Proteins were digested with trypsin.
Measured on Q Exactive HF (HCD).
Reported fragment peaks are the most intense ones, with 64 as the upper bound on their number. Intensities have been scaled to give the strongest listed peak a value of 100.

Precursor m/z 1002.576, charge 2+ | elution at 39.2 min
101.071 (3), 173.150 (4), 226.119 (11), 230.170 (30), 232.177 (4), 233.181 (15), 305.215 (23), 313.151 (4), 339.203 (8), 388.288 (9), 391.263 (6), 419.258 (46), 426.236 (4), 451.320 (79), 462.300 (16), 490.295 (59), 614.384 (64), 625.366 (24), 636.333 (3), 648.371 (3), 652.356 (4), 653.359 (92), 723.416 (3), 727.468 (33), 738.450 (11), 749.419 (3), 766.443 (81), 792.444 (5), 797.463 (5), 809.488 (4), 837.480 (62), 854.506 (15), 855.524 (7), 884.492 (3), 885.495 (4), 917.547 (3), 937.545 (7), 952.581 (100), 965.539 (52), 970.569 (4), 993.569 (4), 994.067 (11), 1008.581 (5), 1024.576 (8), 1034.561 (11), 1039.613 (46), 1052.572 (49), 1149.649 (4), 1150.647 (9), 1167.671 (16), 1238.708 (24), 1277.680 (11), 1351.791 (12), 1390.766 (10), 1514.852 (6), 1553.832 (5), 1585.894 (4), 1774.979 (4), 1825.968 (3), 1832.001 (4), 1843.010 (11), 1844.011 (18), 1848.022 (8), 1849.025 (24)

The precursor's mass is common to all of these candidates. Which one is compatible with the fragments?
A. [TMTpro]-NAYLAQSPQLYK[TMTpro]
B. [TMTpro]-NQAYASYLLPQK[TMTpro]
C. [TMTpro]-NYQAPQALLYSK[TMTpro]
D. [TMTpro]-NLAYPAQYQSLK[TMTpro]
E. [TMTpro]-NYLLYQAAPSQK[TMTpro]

A, which is [TMTpro]-NAYLAQSPQLYK[TMTpro]. Matches among the b and y ions: 21 for A, 4 for B, 4 for C, 6 for D and 4 for E.

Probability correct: 99%
Peak assignments:
- 952.581: y5
- 653.359: b3
- 766.443: b4
- 451.320: y1
- 614.384: y2
- 837.480: b5
- 490.295: b2
- 965.539: b6
- 1052.572: b7
- 419.258: b1
- 1039.613: y6
- 727.468: y3
- 1238.708: y8
- 625.366: a3
- 305.215: tag ion
- 1167.671: y7
- 462.300: a2
- 1351.791: y9
- 994.067: precursor-17^2
- 738.450: a4
- 226.119: PQ internal
- 1034.561: b7-18
- 1277.680: b9
- 1390.766: b10
- 1150.647: y7-17
- 339.203: PQL internal
- 1024.576: a7
- 937.545: a6
- 855.524: y4
- 1514.852: y10
- 391.263: a1
- 1553.832: b11
- 993.569: precursor-18^2
- 313.151: QSP internal
- 426.236: SPQL internal
- 1585.894: y11
- 809.488: a5
- 101.071: Imm-Q
- 636.333: b3-17
- 749.419: b4-17